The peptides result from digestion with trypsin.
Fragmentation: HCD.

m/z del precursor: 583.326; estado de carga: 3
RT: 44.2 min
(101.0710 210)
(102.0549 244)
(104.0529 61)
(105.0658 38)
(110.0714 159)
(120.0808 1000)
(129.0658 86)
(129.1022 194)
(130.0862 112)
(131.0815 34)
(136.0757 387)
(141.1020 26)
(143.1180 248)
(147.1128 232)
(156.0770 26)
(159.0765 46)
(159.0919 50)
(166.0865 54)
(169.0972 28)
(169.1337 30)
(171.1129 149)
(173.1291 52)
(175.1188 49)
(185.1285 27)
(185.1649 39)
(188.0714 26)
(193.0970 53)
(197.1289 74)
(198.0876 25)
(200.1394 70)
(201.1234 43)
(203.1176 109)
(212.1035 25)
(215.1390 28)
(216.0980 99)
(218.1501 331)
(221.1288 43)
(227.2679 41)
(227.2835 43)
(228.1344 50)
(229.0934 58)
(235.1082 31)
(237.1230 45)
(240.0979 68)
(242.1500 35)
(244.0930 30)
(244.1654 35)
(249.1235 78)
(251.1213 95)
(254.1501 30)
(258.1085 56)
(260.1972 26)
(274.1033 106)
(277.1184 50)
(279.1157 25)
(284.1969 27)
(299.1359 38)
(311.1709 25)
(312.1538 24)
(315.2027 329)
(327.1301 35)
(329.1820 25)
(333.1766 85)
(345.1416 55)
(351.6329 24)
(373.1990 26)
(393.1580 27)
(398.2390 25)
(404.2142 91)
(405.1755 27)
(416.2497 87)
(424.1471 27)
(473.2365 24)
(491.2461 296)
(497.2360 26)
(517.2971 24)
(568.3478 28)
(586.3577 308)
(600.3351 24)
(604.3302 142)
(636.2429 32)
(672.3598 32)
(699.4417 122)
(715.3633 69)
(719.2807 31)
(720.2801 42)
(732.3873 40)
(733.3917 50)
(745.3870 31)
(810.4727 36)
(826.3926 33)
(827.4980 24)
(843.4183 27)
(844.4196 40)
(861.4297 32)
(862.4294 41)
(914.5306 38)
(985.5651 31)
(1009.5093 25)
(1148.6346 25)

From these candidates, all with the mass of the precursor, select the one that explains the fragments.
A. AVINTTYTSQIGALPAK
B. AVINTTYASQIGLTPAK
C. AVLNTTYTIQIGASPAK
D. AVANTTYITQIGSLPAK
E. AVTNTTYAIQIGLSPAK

Candidate B. The matched b and y ions number 9 for A, 14 for B, 9 for C, 6 for D and 4 for E.

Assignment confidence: almost certain
Explained peaks:
m/z 147.1128: y1 +K
m/z 218.1501: y2 +A
m/z 315.2027: y3 +P
m/z 416.2497: y4 +T
m/z 586.3577: y6 +GL
m/z 699.4417: y7 +I
m/z 827.4980: y8 +Q
m/z 914.5306: y9 +S
m/z 985.5651: y10 +A
m/z 1148.6346: y11 +Y
m/z 171.1129: b2 +AV
m/z 284.1969: b3 +I
m/z 398.2390: b4 +N
m/z 600.3351: b6 +TT
m/z 129.1022: y1-H2O
m/z 130.0862: y1-NH3
m/z 200.1394: y2-H2O
m/z 201.1234: y2-NH3
m/z 568.3478: y6-H2O
m/z 810.4727: y8-NH3
m/z 745.3870: b7-H2O
m/z 143.1180: a2
m/z 311.1709: internal INT-H2O
m/z 329.1820: internal INT
m/z 101.0710: imm. Q
m/z 136.0757: imm. Y